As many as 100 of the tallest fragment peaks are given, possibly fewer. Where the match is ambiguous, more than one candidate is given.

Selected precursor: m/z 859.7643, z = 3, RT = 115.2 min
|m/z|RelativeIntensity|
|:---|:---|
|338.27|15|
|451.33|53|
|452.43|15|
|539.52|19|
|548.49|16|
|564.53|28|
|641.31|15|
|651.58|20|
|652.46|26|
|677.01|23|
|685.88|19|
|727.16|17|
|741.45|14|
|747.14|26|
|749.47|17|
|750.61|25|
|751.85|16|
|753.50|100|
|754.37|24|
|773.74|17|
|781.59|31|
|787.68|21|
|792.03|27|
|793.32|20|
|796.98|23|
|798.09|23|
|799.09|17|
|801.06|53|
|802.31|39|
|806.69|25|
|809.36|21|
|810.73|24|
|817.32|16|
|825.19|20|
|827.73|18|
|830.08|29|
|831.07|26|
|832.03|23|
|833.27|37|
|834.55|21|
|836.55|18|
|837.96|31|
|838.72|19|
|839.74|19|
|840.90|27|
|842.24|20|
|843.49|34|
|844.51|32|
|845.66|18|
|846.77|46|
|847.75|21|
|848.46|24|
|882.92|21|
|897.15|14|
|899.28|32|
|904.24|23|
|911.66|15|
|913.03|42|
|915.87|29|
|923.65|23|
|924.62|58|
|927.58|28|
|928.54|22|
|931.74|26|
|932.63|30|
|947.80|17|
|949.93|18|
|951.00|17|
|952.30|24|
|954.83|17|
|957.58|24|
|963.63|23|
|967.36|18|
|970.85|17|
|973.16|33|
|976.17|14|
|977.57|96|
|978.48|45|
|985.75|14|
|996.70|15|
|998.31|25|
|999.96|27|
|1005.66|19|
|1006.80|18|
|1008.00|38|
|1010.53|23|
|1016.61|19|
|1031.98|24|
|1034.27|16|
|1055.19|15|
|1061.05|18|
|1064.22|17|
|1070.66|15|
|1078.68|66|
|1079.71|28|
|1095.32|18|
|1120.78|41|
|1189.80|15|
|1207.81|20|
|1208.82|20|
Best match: (+304.21)-SFLTPC(+57.02)C(+57.02)SLETPVDSQLYR
Posterior probability: 99%
Elemental formula: C106[13C]7H178N26[15N]2O36S2; Monoisotopic mass: 2576.2576 Da; Intensity explained: 30%; Cleavages seen: 9 of 18; Protein: FAST kinase domain-containing protein 3, mitochondrial (FASTKD3, Q14CZ7); Organism: Homo sapiens
Fragment annotation: 338.27 = y2; 451.33 = y3; 452.43 = y3 13C; 652.46 = b3; 685.88 = b9^2; 750.61 = b10^2; 753.50 = b4; 754.37 = b4 13C; 781.59 = y6; 801.06 = b11^2; 899.28 = b13^2; 913.03 = y15^2; 963.63 = y16^2; 977.57 = y8; 978.48 = y8 13C; 1010.53 = b6; 1064.22 = b16^2; 1078.68 = y9; 1079.71 = y9 13C; 1120.78 = b17^2

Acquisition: Derived from Homo sapiens. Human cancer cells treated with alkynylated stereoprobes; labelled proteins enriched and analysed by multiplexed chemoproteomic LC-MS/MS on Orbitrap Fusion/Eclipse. Sample conditions: strain: Ramos; material: cells. Cleaved with trypsin. MS/MS fragmentation: CID. Low-resolution MS/MS; allow 0.5 m/z on fragment masses.